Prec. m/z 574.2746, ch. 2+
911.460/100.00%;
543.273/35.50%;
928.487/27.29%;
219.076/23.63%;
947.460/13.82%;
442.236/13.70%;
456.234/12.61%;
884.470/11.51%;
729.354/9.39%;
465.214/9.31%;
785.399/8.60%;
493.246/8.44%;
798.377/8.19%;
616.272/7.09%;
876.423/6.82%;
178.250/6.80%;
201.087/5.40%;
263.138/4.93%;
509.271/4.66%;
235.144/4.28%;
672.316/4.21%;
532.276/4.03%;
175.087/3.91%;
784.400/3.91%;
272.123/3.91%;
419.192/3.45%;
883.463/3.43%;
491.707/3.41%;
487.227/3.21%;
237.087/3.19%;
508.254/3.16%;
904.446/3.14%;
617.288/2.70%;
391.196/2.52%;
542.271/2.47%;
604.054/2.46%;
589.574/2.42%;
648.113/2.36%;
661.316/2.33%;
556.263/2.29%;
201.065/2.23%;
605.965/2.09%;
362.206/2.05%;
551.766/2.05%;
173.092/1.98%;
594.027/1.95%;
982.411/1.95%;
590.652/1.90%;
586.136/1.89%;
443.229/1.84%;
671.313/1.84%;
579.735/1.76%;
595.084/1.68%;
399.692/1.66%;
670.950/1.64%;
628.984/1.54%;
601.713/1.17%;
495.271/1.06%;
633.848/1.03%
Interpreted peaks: 237.087 y2, 947.460 y8, 201.087 b2, 556.263 b5, 798.377 b7, 911.460 b8, 173.092 a2, 883.463 a8, 542.271 parent-CH4SO^2
Candidate: AEQQVNQLAM(+15.99)
Confidence: 0.45
Also possible: another sequence or form (0.55)
Precursor neutral mass: 1146.535 Da

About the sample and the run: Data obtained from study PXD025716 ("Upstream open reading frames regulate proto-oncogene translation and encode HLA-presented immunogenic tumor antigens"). Species of origin: Homo sapiens. Immunopeptidome study searching for HLA class I ligands derived from upstream open reading frames (uORFs) in malignant and benign tissues to find tumor-associated antigens. This deposit holds only benign CD34-enriched hematopoietic progenitor cells from five donors, each measured in 3 to 5 technical replicate injections. Experimental condition: material: CD34-enriched hematopoietic progenitor cells from mobilized blood; clinical group: benign (no hematological malignancy); extract: HLA class I peptides (W6/32 immunoaffinity); method: nano-LC-MS/MS, Orbitrap Fusion Lumos, CID, positive. Undigested sample; no protease applied. Method used for fragmentation: CID.